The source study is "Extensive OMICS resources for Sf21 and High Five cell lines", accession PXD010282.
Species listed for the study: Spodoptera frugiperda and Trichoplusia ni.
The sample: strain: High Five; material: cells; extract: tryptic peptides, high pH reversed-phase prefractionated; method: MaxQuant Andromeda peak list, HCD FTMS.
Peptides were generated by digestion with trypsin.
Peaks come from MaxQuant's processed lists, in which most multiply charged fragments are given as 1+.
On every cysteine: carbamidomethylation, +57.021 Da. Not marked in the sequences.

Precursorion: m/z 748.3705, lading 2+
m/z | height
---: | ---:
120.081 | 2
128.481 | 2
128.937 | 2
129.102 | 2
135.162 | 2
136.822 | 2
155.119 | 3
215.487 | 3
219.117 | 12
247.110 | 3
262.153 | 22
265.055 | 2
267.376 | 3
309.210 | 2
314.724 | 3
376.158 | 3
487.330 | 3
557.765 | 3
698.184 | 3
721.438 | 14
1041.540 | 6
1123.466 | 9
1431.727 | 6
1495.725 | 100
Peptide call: M[Oxidation]VEFDHPHNLLK
Probability: 90%
Mods: oxidation on M1
Chemical formula: C67H102N18O19S
Monoisotopic mass: 1494.7289 Da
Precursor mass error: -1.7 ppm
Share of listed intensity explained: 23%
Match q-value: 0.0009
Protein's organism: Trichoplusia ni
Measured neutral mass: 1494.726 Da
Fragment annotation: immonium F (120.081); y1-H2O (129.102); a2 (219.117); b2 (247.110); b3 (376.158); y4 (487.330); y6 (721.438); b9 (1123.466)